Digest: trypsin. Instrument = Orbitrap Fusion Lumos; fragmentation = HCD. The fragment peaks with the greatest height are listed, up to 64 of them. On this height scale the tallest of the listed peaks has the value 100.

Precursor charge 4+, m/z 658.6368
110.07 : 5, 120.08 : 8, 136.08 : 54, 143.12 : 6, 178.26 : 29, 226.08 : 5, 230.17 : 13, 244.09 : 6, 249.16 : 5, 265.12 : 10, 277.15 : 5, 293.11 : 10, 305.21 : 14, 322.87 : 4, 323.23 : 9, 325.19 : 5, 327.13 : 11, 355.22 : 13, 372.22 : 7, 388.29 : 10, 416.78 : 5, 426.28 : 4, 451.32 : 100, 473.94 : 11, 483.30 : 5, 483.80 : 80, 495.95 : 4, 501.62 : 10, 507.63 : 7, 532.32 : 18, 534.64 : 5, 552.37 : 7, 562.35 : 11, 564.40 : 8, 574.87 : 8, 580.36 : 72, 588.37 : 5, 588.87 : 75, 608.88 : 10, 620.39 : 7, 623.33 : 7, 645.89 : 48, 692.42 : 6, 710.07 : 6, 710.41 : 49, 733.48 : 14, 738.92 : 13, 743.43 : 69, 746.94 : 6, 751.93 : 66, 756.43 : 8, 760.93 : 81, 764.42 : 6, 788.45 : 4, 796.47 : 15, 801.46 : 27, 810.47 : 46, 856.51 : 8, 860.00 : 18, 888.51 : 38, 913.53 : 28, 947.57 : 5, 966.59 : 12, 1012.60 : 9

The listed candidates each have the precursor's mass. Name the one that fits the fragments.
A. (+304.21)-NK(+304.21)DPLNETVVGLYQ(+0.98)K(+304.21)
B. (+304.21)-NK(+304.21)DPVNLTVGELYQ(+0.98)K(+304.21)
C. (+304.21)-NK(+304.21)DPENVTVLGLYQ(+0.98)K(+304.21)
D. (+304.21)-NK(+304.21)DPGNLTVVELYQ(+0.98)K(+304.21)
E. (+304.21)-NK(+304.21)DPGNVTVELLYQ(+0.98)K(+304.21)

A.

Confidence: almost certain
Peak annotations: 136.08: imm. Y | 226.08: internal NE-H2O | 244.09: internal NE | 249.16: internal LY-CO | 265.12: internal YQ(+0.98)-CO | 277.15: internal LY | 293.11: internal YQ(+0.98) | 305.21: intact tag | 325.19: internal PLN | 372.22: y3++ | 426.28: b2++ | 451.32: y1 | 483.80: b3++ | 532.32: b4++ | 562.35: y2-H2O | 580.36: y2 | 588.87: b5++ | 645.89: b6++ | 710.41: b7++ | 743.43: y3 | 751.93: b8-H2O++ | 760.93: b8++ | 801.46: b9-H2O++ | 810.47: b9++ | 856.51: y4 | 860.00: b10++ | 888.51: b11++ | 913.53: y5 | 966.59: b3 | 1012.60: y6